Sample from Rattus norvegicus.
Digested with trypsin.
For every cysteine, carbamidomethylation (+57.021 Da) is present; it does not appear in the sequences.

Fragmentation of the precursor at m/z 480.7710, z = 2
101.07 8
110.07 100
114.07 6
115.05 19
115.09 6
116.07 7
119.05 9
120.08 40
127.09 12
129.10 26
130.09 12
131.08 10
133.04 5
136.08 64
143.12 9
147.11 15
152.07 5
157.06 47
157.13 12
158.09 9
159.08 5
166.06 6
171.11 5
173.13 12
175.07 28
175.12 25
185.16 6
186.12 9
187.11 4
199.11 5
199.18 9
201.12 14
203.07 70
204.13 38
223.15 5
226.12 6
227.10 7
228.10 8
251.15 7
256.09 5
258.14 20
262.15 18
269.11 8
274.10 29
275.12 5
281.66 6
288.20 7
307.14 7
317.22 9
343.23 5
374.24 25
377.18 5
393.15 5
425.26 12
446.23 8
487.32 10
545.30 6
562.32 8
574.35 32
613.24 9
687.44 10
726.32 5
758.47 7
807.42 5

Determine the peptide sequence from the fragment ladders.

Precursor record: m/z 480.7710 | charge 2+ | neutral mass 959.527 Da.

y ions read from the C-terminal end; the starting point is water plus a proton (19.018):
y1 147.11: +128.09 = K
y2 204.13: +57.02 = G
y3 317.22: +113.09 = L/I
y4 374.24: +57.02 = G
y5 487.32: +113.08 = L/I
y6 574.35: +87.03 = S
y7 687.44: +113.09 = L/I
y8 758.47: +71.03 = A
Between the last y ion and the whole peptide (MH+): 202.06 = possibly A + M, or D + S

b ladder as read from the N-terminus, with a proton (1.007) as the base:
b2 203.07: +202.06 = possibly A + M, or D + S
b3 274.10: +71.03 = A

Combined: [202.06 Da]ALSLGLGK. These steps give only the mass of each gap. I and L are not distinguished.

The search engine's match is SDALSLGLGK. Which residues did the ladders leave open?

202.06: SD, 202.059 by calculation
Peptide mass: 959.529 Da (calculated).

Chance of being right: 99%
Assignments: 129.10 y1-18; 130.09 y1-17; 147.11 y1; 175.07 a2; 186.12 y2-18; 187.11 y2-17; 203.07 b2; 204.13 y2; 256.09 b3-18; 258.14 int(SLG); 274.10 b3; 317.22 y3; 374.24 y4; 487.32 y5; 574.35 y6; 687.44 y7; 758.47 y8